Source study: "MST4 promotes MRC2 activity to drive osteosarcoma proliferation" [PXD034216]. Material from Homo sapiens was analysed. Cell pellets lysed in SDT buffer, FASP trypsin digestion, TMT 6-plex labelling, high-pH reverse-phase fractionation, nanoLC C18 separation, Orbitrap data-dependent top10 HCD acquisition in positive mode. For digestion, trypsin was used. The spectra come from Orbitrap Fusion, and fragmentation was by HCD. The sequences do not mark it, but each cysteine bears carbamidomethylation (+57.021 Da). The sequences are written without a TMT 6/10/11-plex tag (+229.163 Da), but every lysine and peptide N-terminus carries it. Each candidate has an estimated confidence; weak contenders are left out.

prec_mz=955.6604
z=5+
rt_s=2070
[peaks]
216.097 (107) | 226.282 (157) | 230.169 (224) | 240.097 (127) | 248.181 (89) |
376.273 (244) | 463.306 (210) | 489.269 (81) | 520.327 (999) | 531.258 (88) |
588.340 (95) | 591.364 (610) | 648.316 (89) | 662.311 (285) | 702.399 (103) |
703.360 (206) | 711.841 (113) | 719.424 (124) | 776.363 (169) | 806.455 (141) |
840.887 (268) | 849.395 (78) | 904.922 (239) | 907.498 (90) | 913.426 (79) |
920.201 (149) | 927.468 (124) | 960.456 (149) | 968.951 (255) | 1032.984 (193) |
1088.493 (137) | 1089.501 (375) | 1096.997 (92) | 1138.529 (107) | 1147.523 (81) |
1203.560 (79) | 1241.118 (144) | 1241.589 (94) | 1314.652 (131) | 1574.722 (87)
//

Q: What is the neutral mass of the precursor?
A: That works out to 4773.266 Da: (m/z − 1.00728) × 5.

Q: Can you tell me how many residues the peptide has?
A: 36 residues long.

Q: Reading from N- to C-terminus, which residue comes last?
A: Lysine, K.

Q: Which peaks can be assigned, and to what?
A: y3 520.327; y4 591.364; b7 1089.501; b9++ 662.311; b12++ 840.887; b14++ 968.951; y1 376.273; b13++ 904.922; whole tag 230.169; y2 463.306; b4 703.360; b15++ 1032.984; b11++ 776.363; b6 960.456; y19++ 1241.118; y6 806.455; b16-NH3++ 1088.493; y5 719.424; b10++ 711.841; b17-H2O++ 1138.529; internal SQ 216.097; y5-NH3 702.399; b3 588.340; b16++ 1096.997; y7 907.498; b17++ 1147.523; b2 489.269

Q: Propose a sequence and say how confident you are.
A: MQVDQEEPHVEEQQQQTPAENKAESEEMETSQAGSK
Match confidence: 0.99
Competing matches: n/a

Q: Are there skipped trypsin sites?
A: Missed cleavages: 1; C-terminal to K22.